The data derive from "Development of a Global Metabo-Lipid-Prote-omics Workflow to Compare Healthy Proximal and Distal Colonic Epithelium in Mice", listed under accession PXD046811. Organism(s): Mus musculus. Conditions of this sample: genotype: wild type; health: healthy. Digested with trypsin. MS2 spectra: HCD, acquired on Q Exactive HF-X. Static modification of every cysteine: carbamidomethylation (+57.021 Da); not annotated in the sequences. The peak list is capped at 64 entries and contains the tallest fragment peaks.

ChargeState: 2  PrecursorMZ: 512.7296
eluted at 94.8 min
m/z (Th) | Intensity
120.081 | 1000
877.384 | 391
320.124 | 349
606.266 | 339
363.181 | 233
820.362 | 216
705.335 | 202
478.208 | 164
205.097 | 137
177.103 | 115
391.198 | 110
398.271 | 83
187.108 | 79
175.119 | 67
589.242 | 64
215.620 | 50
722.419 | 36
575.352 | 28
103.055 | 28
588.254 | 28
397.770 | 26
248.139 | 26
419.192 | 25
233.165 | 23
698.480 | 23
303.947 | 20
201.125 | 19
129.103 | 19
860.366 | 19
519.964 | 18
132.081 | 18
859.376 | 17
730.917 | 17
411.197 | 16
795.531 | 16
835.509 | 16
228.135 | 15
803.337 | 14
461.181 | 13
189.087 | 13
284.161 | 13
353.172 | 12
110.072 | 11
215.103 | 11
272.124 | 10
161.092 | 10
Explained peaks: y1 175.119, y3 363.181, y4 478.208, y5 606.266, y6 705.335, y6++ 353.172, y7 820.362, y8 877.384, b2 205.097, b3 320.124, b4 419.192, y4-NH3 461.181, y5-H2O 588.254, y5-NH3 589.242, y7-NH3 803.337, y8-H2O 859.376, a2 177.103, a4 391.198, DV-CO internal 187.108, DV internal 215.103, VQ internal 228.135, GDV internal 272.124, F immonium 120.081
Shortlist:
* FGDVQDGMR [high]
Modified residues: none | Backbone bonds with an ion: 7 of 8 | Protein match: Aldehyde dehydrogenase X, mitochondrial (Aldh1b1, Q9CZS1) | Position in protein: 405-413 | Protein's organism: Mus musculus | Precursor neutral mass: 1023.445 Da | Order not fixed by the main ion series: G7-M8